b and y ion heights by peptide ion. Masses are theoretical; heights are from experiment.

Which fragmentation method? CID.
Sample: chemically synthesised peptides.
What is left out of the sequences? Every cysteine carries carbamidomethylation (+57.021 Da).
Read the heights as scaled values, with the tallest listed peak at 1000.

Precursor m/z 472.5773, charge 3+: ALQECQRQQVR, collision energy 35
m/z 175.119, int 5, id y1 / m/z 185.128, int 54, id b2 / m/z 265.656, int 1, id y4++ / m/z 274.187, int 4, id y2 / m/z 313.187, int 18, id b3 /
m/z 343.706, int 34, id y5++ / m/z 402.246, int 7, id y3 / m/z 407.736, int 53, id y6++ / m/z 442.230, int 20, id b4 / m/z 443.714, int 20, id b7++ /
m/z 487.751, int 98, id y7++ / m/z 507.743, int 4, id b8++ / m/z 530.305, int 13, id y4 / m/z 552.272, int 170, id y8++ / m/z 571.772, int 13, id b9++ /
m/z 602.260, int 9, id b5 / m/z 616.302, int 1000, id y9++ / m/z 621.306, int 7, id b10++ / m/z 672.844, int 20, id y10++ / m/z 686.406, int 1, id y5 /
m/z 730.319, int 4, id b6 / m/z 814.464, int 1, id y6 / m/z 886.420, int 1, id b7

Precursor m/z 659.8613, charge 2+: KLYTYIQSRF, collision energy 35
m/z 242.186, int 60, id b2 / m/z 322.187, int 20, id y2 / m/z 405.250, int 98, id b3 / m/z 409.219, int 140, id y3 / m/z 455.755, int 1, id b7++ /
m/z 457.740, int 6, id y7++ / m/z 506.297, int 66, id b4 / m/z 537.278, int 293, id y4 / m/z 539.272, int 15, id y8++ / m/z 577.322, int 576, id b9++ /
m/z 595.814, int 18, id y9++ / m/z 650.362, int 706, id y5 / m/z 669.361, int 73, id b5 / m/z 782.445, int 94, id b6 / m/z 813.425, int 429, id y6 /
m/z 910.503, int 59, id b7 / m/z 914.473, int 557, id y7 / m/z 997.535, int 22, id b8 / m/z 1077.536, int 1000, id y8 / m/z 1153.636, int 6, id b9 /
m/z 1190.620, int 518, id y9

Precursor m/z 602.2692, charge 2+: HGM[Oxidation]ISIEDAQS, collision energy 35
m/z 195.088, int 2, id b2 / m/z 234.108, int 67, id y2 / m/z 271.623, int 3, id b5++ / m/z 305.146, int 15, id y3 / m/z 328.165, int 3, id b6++ /
m/z 342.123, int 18, id b3 / m/z 392.687, int 50, id b7++ / m/z 420.173, int 68, id y4 / m/z 450.200, int 226, id b8++ / m/z 455.207, int 142, id b4 /
m/z 485.719, int 1000, id b9++ / m/z 542.239, int 76, id b5 / m/z 549.215, int 85, id y5 / m/z 549.748, int 946, id b10++ / m/z 655.323, int 379, id b6 /
m/z 662.299, int 27, id y6 / m/z 749.331, int 50, id y7 / m/z 784.366, int 369, id b7 / m/z 862.415, int 8, id y8 / m/z 899.393, int 329, id b8 /
m/z 970.430, int 312, id b9 / m/z 1009.451, int 2, id y9 / m/z 1066.472, int 1, id y10 / m/z 1098.488, int 12, id b10

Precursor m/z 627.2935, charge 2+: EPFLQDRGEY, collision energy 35
m/z 182.081, int 213, id y1 / m/z 227.103, int 7, id b2 / m/z 311.124, int 27, id y2 / m/z 320.140, int 2, id y5++ / m/z 368.145, int 89, id y3 /
m/z 374.171, int 3, id b3 / m/z 384.170, int 5, id y6++ / m/z 472.235, int 8, id b8++ / m/z 487.255, int 37, id b4 / m/z 514.246, int 479, id y8++ /
m/z 524.246, int 187, id y4 / m/z 536.757, int 170, id b9++ / m/z 562.772, int 32, id y9++ / m/z 615.314, int 23, id b5 / m/z 639.273, int 1000, id y5 /
m/z 730.341, int 14, id b6 / m/z 767.332, int 775, id y6 / m/z 880.416, int 332, id y7 / m/z 886.442, int 6, id b7 / m/z 943.463, int 6, id b8 /
m/z 1027.484, int 56, id y8 / m/z 1072.506, int 34, id b9 / m/z 1124.537, int 3, id y9

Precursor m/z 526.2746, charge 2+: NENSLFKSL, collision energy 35
m/z 219.134, int 244, id y2 / m/z 244.093, int 233, id b2 / m/z 304.194, int 1, id y5++ / m/z 347.229, int 318, id y3 / m/z 358.136, int 53, id b3 /
m/z 417.211, int 37, id b7++ / m/z 445.168, int 77, id b4 / m/z 460.727, int 1000, id b8++ / m/z 469.253, int 96, id y8++ / m/z 494.297, int 422, id y4 /
m/z 558.252, int 106, id b5 / m/z 607.381, int 125, id y5 / m/z 694.413, int 207, id y6 / m/z 705.320, int 237, id b6 / m/z 808.456, int 543, id y7 /
m/z 833.415, int 275, id b7 / m/z 920.447, int 201, id b8 / m/z 937.499, int 11, id y8

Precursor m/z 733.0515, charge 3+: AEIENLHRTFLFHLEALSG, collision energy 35
m/z 276.155, int 42, id y3 / m/z 314.171, int 66, id b3 / m/z 347.193, int 56, id y4 / m/z 404.203, int 8, id b7++ / m/z 437.227, int 15, id y8++ /
m/z 443.214, int 16, id b4 / m/z 476.235, int 57, id y5 / m/z 482.254, int 139, id b8++ / m/z 557.257, int 38, id b5 / m/z 567.303, int 38, id y10++ /
m/z 589.319, int 73, id y6 / m/z 606.312, int 237, id b10++ / m/z 617.827, int 723, id y11++ / m/z 662.854, int 174, id b11++ / m/z 670.341, int 356, id b6 /
m/z 695.878, int 472, id y12++ / m/z 726.378, int 42, id y7 / m/z 764.407, int 133, id y13++ / m/z 804.918, int 334, id b13++ / m/z 807.400, int 106, id b7 /
m/z 820.949, int 42, id y14++ / m/z 861.460, int 331, id b14++ / m/z 873.446, int 102, id y8 / m/z 877.970, int 70, id y15++ / m/z 925.981, int 1000, id b15++ /
m/z 963.501, int 39, id b8 / m/z 986.531, int 110, id y9 / m/z 999.034, int 265, id y17++ / m/z 1061.558, int 41, id b18++ / m/z 1064.548, int 28, id b9 /
m/z 1133.599, int 36, id y10 / m/z 1211.617, int 11, id b10 / m/z 1234.647, int 30, id y11 / m/z 1324.701, int 14, id b11 / m/z 1471.769, int 17, id b12

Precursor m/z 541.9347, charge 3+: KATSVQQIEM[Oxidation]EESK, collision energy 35
m/z 182.097, int 1, id y3++ / m/z 194.613, int 3, id b4++ / m/z 200.139, int 9, id b2 / m/z 234.145, int 82, id y2 / m/z 244.147, int 18, id b5++ /
m/z 301.187, int 39, id b3 / m/z 308.177, int 187, id b6++ / m/z 320.136, int 19, id y5++ / m/z 363.187, int 122, id y3 / m/z 372.206, int 312, id b7++ /
m/z 384.658, int 106, id y6++ / m/z 388.219, int 27, id b4 / m/z 428.748, int 323, id b8++ / m/z 441.200, int 195, id y7++ / m/z 487.287, int 297, id b5 /
m/z 492.230, int 70, id y4 / m/z 493.269, int 135, id b9++ / m/z 505.229, int 225, id y8++ / m/z 566.787, int 73, id b10++ / m/z 569.258, int 153, id y9++ /
m/z 615.346, int 222, id b6 / m/z 618.792, int 15, id y10++ / m/z 631.308, int 65, id b11++ / m/z 639.265, int 230, id y5 / m/z 662.308, int 40, id y11++ /
m/z 695.830, int 195, id b12++ / m/z 712.832, int 27, id y12++ / m/z 739.346, int 190, id b13++ / m/z 743.405, int 384, id b7 / m/z 748.351, int 36, id y13++ /
m/z 768.308, int 1000, id y6 / m/z 856.489, int 104, id b8 / m/z 881.392, int 300, id y7 / m/z 985.531, int 13, id b9 / m/z 1009.451, int 92, id y8 /
m/z 1132.567, int 1, id b10 / m/z 1137.509, int 1, id y9

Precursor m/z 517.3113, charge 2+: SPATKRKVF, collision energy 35
m/z 166.086, int 87, id y1 / m/z 185.092, int 196, id b2 / m/z 243.140, int 16, id b5++ / m/z 256.129, int 177, id b3 / m/z 265.155, int 126, id y2 /
m/z 321.190, int 36, id b6++ / m/z 339.227, int 152, id y5++ / m/z 357.177, int 135, id b4 / m/z 385.238, int 440, id b7++ / m/z 389.750, int 343, id y6++ /
m/z 393.250, int 198, id y3 / m/z 434.772, int 1000, id b8++ / m/z 473.795, int 946, id y8++ / m/z 485.272, int 750, id b5 / m/z 549.351, int 260, id y4 /
m/z 641.373, int 214, id b6 / m/z 677.446, int 360, id y5 / m/z 769.468, int 310, id b7 / m/z 778.493, int 889, id y6 / m/z 849.531, int 511, id y7 /
m/z 868.536, int 59, id b8

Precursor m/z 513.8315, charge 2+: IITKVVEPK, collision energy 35
m/z 147.113, int 10, id y1 / m/z 227.175, int 184, id b2 / m/z 244.166, int 621, id y2 / m/z 278.197, int 1, id b5++ / m/z 286.176, int 1, id y5++ /
m/z 328.223, int 60, id b3 / m/z 350.224, int 14, id y6++ / m/z 373.208, int 49, id y3 / m/z 392.252, int 29, id b7++ / m/z 400.747, int 498, id y7++ /
m/z 440.779, int 9, id b8++ / m/z 456.318, int 64, id b4 / m/z 457.289, int 242, id y8++ / m/z 472.277, int 132, id y4 / m/z 555.386, int 91, id b5 /
m/z 571.345, int 302, id y5 / m/z 654.455, int 148, id b6 / m/z 699.440, int 153, id y6 / m/z 783.497, int 960, id b7 / m/z 800.488, int 1000, id y7 /
m/z 880.550, int 29, id b8 / m/z 913.572, int 29, id y8

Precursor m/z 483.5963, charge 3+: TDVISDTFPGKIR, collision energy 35
m/z 175.119, int 17, id y1 / m/z 217.082, int 111, id b2 / m/z 237.163, int 2, id y4++ / m/z 285.690, int 12, id y5++ / m/z 288.203, int 22, id y2 /
m/z 316.150, int 118, id b3 / m/z 359.224, int 15, id y6++ / m/z 409.748, int 54, id y7++ / m/z 416.298, int 4, id y3 / m/z 429.234, int 39, id b4 /
m/z 467.261, int 54, id y8++ / m/z 473.319, int 29, id y4 / m/z 510.777, int 248, id y9++ / m/z 516.266, int 9, id b5 / m/z 567.319, int 413, id y10++ /
m/z 570.372, int 24, id y5 / m/z 581.293, int 15, id b11++ / m/z 616.854, int 1000, id y11++ / m/z 631.293, int 22, id b6 / m/z 637.835, int 46, id b12++ /
m/z 674.367, int 85, id y12++ / m/z 717.441, int 2, id y6 / m/z 732.341, int 3, id b7 / m/z 818.488, int 5, id y7 / m/z 879.409, int 3, id b8 /
m/z 976.462, int 1, id b9

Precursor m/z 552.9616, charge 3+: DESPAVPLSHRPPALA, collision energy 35
m/z 203.139, int 16, id y2 / m/z 245.077, int 320, id b2 / m/z 274.176, int 1, id y3 / m/z 332.109, int 197, id b3 / m/z 371.229, int 5, id y4 /
m/z 381.224, int 7, id y7++ / m/z 429.162, int 10, id b4 / m/z 468.282, int 17, id y5 / m/z 481.283, int 11, id y9++ / m/z 500.199, int 21, id b5 /
m/z 517.251, int 86, id b10++ / m/z 529.809, int 152, id y10++ / m/z 579.343, int 58, id y11++ / m/z 595.302, int 9, id b11++ / m/z 599.267, int 20, id b6 /
m/z 614.862, int 61, id y12++ / m/z 624.383, int 12, id y6 / m/z 663.388, int 913, id y13++ / m/z 692.354, int 6, id b13++ / m/z 696.320, int 7, id b7 /
m/z 706.904, int 1000, id y14++ / m/z 727.873, int 54, id b14++ / m/z 761.442, int 12, id y7 / m/z 771.425, int 14, id y15++ / m/z 784.415, int 66, id b15++ /
m/z 809.404, int 2, id b8 / m/z 848.474, int 3, id y8 / m/z 896.436, int 1, id b9 / m/z 961.558, int 1, id y9 / m/z 1033.495, int 1, id b10 /
m/z 1058.611, int 3, id y10 / m/z 1286.649, int 1, id b12

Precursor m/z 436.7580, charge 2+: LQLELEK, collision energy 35
m/z 147.113, int 17, id y1 / m/z 242.150, int 453, id b2 / m/z 276.155, int 17, id y2 / m/z 316.187, int 1, id y5++ / m/z 355.234, int 50, id b3 /
m/z 380.216, int 43, id y6++ / m/z 389.239, int 44, id y3 / m/z 484.277, int 19, id b4 / m/z 518.282, int 122, id y4 / m/z 597.361, int 12, id b5 /
m/z 631.366, int 1000, id y5 / m/z 726.403, int 31, id b6 / m/z 759.425, int 105, id y6

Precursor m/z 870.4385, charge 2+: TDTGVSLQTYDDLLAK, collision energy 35
m/z 318.130, int 14, id b3 / m/z 331.234, int 48, id y3 / m/z 375.151, int 27, id b4 / m/z 444.318, int 39, id y4 / m/z 474.219, int 235, id b5 /
m/z 559.345, int 63, id y5 / m/z 561.251, int 55, id b6 / m/z 590.316, int 10, id y10++ / m/z 633.832, int 4, id y11++ / m/z 674.336, int 322, id b7 /
m/z 674.372, int 322, id y6 / m/z 683.367, int 14, id y12++ / m/z 711.877, int 20, id y13++ / m/z 762.401, int 279, id y14++ / m/z 802.394, int 154, id b8 /
m/z 837.435, int 225, id y7 / m/z 903.442, int 64, id b9 / m/z 938.483, int 506, id y8 / m/z 1066.505, int 574, id b10 / m/z 1066.542, int 574, id y9 /
m/z 1179.626, int 255, id y10 / m/z 1181.532, int 56, id b11 / m/z 1266.658, int 1000, id y11 / m/z 1296.559, int 25, id b12 / m/z 1365.726, int 90, id y12 /
m/z 1409.643, int 51, id b13 / m/z 1422.747, int 53, id y13 / m/z 1522.727, int 51, id b14 / m/z 1523.795, int 43, id y14 / m/z 1593.764, int 92, id b15